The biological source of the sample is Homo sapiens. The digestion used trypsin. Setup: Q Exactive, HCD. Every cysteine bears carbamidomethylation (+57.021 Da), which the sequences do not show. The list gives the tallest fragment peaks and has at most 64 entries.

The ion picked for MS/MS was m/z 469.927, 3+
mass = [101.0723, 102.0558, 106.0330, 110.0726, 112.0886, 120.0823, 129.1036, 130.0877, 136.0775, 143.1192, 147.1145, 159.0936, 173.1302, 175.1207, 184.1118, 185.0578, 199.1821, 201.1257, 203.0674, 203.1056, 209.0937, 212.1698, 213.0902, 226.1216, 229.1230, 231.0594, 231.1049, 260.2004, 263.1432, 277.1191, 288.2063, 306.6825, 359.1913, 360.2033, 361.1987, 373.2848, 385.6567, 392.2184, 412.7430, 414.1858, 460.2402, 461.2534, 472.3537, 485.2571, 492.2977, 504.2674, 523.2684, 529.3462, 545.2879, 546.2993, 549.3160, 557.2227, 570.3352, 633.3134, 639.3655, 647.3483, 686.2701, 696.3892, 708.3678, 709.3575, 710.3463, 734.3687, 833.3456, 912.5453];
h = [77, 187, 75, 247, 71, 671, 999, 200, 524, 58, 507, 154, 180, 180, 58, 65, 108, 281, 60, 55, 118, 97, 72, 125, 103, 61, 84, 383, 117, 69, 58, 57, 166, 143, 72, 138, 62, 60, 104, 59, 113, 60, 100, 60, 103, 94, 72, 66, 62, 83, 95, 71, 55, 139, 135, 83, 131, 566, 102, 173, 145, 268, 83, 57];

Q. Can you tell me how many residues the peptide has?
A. It contains 12 residues.

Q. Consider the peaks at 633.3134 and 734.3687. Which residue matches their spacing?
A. Subtraction gives 101.0553, which matches the residue mass of threonine (T) (101.0477).

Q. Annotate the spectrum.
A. 147.11 y1 +K | 260.20 y2 +L | 504.27 y4 +ED | 633.31 y5 +E | 734.37 y6 +T | 647.35 y11(2+) | 129.10 y1-H2O | 130.09 y1-NH3 | 184.11 a2 | 102.06 imm(E) | 110.07 imm(H)

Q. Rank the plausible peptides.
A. NPVHLITEEDLK - confident

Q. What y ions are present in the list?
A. y1, y2, y4, y5, y6 and y11.

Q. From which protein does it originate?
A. E3 UFM1-protein ligase 1 (UFL1, O94874), residues 391 to 402.

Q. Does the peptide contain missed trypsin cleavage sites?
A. It has none.

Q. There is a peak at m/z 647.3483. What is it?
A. At m/z 647.3483 the ion is y11(2+), which denotes the last 11 residues (PVHLITEEDLK), charge 2+.